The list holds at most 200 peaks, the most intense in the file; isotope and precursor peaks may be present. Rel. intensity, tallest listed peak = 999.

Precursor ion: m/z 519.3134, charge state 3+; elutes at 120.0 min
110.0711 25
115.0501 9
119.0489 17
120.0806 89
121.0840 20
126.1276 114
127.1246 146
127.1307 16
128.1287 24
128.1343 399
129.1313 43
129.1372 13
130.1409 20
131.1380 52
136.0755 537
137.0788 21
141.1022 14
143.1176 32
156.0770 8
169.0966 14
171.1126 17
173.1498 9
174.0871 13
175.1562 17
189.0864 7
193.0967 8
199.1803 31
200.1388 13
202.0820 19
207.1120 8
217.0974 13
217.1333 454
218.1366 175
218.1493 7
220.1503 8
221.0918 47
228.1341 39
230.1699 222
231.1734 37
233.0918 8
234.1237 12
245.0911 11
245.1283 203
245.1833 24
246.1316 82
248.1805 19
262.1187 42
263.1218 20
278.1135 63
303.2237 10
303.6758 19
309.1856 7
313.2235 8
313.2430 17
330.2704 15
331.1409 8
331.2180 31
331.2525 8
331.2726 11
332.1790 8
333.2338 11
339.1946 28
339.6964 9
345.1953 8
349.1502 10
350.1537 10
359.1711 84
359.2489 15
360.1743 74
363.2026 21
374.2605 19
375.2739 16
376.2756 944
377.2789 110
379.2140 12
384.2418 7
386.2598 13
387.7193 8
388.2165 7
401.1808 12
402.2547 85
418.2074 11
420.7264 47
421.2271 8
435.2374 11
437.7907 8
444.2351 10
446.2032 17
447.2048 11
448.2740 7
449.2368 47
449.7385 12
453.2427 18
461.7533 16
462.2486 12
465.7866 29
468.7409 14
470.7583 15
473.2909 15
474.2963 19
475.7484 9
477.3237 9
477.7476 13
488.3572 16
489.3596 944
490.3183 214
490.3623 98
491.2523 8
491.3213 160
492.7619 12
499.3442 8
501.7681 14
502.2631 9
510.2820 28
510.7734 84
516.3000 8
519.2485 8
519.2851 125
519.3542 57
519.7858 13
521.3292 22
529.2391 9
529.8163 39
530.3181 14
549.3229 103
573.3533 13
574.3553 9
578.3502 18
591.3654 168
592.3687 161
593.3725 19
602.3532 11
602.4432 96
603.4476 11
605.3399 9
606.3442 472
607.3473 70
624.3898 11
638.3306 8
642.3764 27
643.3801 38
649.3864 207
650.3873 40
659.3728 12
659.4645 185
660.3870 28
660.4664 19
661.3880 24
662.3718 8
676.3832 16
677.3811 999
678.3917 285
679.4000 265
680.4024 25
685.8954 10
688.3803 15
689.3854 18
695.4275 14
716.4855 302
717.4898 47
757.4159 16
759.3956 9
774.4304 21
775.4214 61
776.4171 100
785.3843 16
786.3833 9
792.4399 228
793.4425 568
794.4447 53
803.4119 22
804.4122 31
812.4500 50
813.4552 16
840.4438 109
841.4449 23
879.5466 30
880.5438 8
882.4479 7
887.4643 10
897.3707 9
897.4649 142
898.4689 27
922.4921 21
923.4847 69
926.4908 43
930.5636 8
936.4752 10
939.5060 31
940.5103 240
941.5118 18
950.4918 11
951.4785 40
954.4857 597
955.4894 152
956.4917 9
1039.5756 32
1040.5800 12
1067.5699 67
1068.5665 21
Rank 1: (tmt)-TAFGAYGGLLK(tmt)
Estimated confidence: very high, 99%
Monoisotopic mass: 1554.9176 Da
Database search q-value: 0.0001
Source protein: Acetyl-CoA acyltransferase 2 (ACAA2, A0ABI7Y556)
Protein positions: 15-25
Protein's organism: Felis catus
Neutral mass: 1554.918 Da
Residues the ladder does not order: none
Peaks accounted for:
mz,ion
677.38,b5
376.28,y1
489.36,y2
954.49,b8
136.08,immonium Y
606.34,b4
128.13,reporter
716.49,y5
230.17,tag ion
649.39,a5
659.46,y4
955.49,b8 M+1
127.12,reporter
897.46,b7
126.13,reporter
377.28,y1 M+1
840.44,b6
549.32,b3
490.36,y2 M+1
602.44,y3
120.08,immonium F
402.25,b2
607.35,b4 M+1
1067.57,b9
278.11,internal YGG
131.14,reporter
812.45,a6
221.09,internal YG
717.49,y5 M+1
926.49,a8
129.13,reporter
650.39,a5 M+1
228.13,internal GGL
231.17,tag ion M+1
143.12,internal GL-CO
1039.58,a9
331.22,b1
879.55,y6
898.47,b7 M+1
245.18,y2²⁺
128.13,reporter
841.44,b6 M+1
521.33,a3
1068.57,b9 M+1
137.08,immonium Y M+1
121.08,immonium F M+1
130.14,reporter
660.47,y4 M+1
374.26,a2
578.35,a4
171.11,internal GL
127.13,reporter
813.46,a6 M+1
359.25,y1-NH3
129.14,reporter
1040.58,a9 M+1
659.37,b5-H2O
603.45,y3 M+1
303.22,a1
349.15,internal GAYG
936.48,b8-H2O
956.49,b8 M+2
115.05,internal GG
193.10,internal YG-CO
880.54,y6 M+1
384.24,b2-H2O

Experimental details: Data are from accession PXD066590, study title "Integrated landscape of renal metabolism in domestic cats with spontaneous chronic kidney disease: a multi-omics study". This one is from Felis catus. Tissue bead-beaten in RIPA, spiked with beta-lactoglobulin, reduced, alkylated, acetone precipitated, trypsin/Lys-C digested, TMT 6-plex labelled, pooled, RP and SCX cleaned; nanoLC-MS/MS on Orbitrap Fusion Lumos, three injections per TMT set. Sample details: material: kidney medulla. Enzymatic digestion was performed using trypsin. Instrument used: Orbitrap Fusion Lumos.